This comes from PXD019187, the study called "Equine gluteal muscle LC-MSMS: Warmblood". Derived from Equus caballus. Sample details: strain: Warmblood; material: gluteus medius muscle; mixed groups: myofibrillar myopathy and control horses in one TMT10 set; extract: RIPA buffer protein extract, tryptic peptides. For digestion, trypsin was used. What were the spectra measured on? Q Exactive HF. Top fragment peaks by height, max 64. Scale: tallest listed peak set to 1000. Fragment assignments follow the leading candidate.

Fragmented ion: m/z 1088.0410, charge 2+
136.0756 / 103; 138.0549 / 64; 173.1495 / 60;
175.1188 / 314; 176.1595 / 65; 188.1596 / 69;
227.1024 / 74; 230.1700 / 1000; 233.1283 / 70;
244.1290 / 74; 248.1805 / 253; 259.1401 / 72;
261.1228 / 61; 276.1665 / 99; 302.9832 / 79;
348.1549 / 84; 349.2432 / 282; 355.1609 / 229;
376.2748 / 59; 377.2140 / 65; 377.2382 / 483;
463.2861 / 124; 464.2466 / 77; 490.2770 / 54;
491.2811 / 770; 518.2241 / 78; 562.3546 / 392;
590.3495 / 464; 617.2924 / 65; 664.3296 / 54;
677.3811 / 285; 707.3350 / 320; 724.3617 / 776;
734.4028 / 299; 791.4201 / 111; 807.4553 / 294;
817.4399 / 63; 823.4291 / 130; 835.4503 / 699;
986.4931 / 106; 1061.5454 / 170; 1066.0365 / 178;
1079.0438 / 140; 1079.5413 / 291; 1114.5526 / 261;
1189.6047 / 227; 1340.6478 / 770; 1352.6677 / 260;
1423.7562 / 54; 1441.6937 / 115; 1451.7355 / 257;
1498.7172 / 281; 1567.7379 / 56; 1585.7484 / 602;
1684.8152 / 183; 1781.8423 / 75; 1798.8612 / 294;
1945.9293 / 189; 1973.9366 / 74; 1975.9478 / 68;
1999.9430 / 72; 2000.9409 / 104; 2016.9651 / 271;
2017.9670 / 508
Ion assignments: 175.1188 y1+ +R; 276.1665 y2+ +T; 377.2140 y3+ +T; 464.2466 y4+ +S; 724.3617 y6+ +PY; 823.4291 y7+ +V; 986.4931 y8+ +Y; 1114.5526 y9+ +Q; 1340.6478 y11+ +PE; 1441.6937 y12+ +T; 1498.7172 y13+ +G; 1585.7484 y14+ +S; 1684.8152 y15+ +V; 377.2382 b1+ +(tmt)-F; 491.2811 b2+ +N; 590.3495 b3+ +V; 677.3811 b4+ +S; 734.4028 b5+ +G; 835.4503 b6+ +T; 1061.5454 b8+ +PE; 1189.6047 b9+ +Q; 1352.6677 b10+ +Y; 1451.7355 b11+ +V; 259.1401 y2-NH3+; 707.3350 y6-NH3+; 1567.7379 y14-H2O+; 817.4399 b6-H2O+; 1781.8423 b14-NH3+; 349.2432 a1+; 463.2861 a2+; 562.3546 a3+; 807.4553 a6+; 1079.0438 precursor-H2O++; 1079.5413 precursor-NH3++; 227.1024 int PE; 233.1283 int PY-CO; 244.1290 int VSG; 261.1228 int PY; 348.1549 int PYS; 355.1609 int PEQ; 518.2241 int PEQY; 617.2924 int PEQYV; 136.0756 imm(Y); 230.1700 tag ion
Candidate: (tmt)-FNVSGTPEQYVPYSTTR
ID confidence: 99%
Modified residues: a TMT 6/10/11-plex tag on the N-terminus | Molecular formula: C95[13C]4H148N23[15N]O31 | Precursor error: -7.9 ppm | Share of listed intensity explained: 81% | Backbone bonds with an ion: 14 of 16 | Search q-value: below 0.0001 | Source protein: NADH dehydrogenase [ubiquinone] 1 alpha subcomplex subunit 12 (NDUFA12, F6UTA5) | Location: 115-131 | Order not shown by the fragments: P7-E8, P12-Y13